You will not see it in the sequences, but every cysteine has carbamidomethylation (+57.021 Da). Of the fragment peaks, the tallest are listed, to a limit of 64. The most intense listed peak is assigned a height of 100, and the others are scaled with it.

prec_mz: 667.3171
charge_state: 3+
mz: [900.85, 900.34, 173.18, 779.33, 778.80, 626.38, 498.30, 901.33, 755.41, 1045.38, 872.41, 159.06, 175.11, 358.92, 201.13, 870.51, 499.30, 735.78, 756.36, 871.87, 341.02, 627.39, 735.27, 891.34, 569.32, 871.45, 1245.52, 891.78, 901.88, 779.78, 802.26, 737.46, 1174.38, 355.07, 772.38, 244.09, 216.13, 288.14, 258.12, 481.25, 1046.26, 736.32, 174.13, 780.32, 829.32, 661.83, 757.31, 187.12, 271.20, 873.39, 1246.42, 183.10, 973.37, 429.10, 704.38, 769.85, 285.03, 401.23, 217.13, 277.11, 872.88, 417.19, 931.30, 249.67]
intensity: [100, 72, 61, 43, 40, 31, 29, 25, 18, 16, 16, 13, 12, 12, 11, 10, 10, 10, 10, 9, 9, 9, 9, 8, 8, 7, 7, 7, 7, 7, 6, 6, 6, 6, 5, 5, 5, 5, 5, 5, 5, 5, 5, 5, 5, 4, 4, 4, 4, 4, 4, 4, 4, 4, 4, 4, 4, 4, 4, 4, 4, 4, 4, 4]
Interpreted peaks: y1 +R 175.11, y2 +L 288.14, y3 +L 401.23, y4 +P 498.30, y4++ 249.67, y5 +A 569.32, y6 +G 626.38, y7 +E 755.41, y8 +D 870.51, y12++ 661.83, y13++ +F 735.78, y14++ +S 779.33, y15++ +W 871.87, y16++ +G 900.85, b2 +SL 201.13, b3 +G 258.12, b7 829.32, b8 +A 900.34, b11 +TED 1245.52, y2-NH3 271.20, y4-NH3 481.25, y7-H2O 737.46, y14-H2O++ 769.85, y16-H2O++ 891.34, b2-H2O 183.10, a2 173.18, imm. W 159.06, y4 isotope 499.30, y6 isotope 627.39, y7 isotope 756.36, y8 isotope 871.45, b11 isotope 1246.42
Proposed sequence: SLGWSFEATEDEGAPLLR + a sodium ion in place of a proton (+21.982 Da) (site open), probable, 90%
Protein: Photosystem antenna protein-like (Tery_2483, Q111Y3) | Location: 31-48 | Protein's organism: Trichodesmium erythraeum | Neutral mass: 1998.929 Da

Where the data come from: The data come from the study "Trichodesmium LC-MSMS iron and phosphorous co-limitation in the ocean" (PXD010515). Derived from Trichodesmium erythraeum IMS101. Sample details: strain: IMS101. Peptides were generated by digestion with trypsin. The instrument was Orbitrap Fusion. Expect fragment mass errors of up to 0.5 m/z.